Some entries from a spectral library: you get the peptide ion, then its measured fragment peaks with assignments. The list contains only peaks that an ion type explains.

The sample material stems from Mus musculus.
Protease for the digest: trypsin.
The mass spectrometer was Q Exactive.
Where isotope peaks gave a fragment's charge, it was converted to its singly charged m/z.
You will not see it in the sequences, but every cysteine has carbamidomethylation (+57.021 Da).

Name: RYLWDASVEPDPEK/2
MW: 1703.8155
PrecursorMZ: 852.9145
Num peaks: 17
129.102 7 y1-H2O
130.086 20 y1-NH3
136.076 4 imm(Y)
147.112 28 y1
199.108 19 int(EP-CO)
213.088 3 int(PD)
227.103 30 int(EP)
258.144 18 y2-H2O
276.155 9 y2
355.199 4 y3-H2O
373.208 100 y3
585.287 13 y5
734.360 39 b5
892.428 4 b7
991.500 5 b8
1120.546 32 b9
1332.621 59 b11
Certainty: secure, 99%